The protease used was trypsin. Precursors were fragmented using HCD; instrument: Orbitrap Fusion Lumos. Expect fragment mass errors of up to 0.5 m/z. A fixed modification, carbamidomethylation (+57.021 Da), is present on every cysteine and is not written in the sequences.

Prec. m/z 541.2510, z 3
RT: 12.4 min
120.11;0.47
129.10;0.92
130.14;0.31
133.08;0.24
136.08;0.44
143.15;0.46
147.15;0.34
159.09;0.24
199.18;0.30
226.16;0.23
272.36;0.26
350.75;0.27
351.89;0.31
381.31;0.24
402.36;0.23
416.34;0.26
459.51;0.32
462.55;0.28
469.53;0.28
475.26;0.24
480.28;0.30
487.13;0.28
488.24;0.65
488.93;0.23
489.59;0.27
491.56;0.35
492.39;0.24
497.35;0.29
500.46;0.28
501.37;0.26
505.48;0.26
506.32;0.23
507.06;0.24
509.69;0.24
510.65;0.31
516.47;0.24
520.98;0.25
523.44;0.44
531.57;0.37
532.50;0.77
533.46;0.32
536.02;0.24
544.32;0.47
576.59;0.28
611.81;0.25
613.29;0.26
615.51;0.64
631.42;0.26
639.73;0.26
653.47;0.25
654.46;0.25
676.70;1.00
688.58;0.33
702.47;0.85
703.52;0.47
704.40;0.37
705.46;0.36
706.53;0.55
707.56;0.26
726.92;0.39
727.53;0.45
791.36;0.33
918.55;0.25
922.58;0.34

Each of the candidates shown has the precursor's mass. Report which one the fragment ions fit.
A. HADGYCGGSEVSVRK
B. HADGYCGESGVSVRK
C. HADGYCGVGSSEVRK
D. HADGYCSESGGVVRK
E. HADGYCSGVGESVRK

Choose D, HADGYCSESGGVVRK. Number of matched b and y ions: 10 for A, 11 for B, 11 for C, 16 for D and 12 for E.

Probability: 0.99
Ion assignments: Y immonium = 136.08, y1+ = 147.15, y7++ = 351.89, b4+ = 381.31, y3+ = 402.36, y8++ = 416.34, b5+ = 544.32, y6+ = 615.51, y7+ = 702.47, y7+ isotope = 703.52, b7+ = 791.36, y9+ = 918.55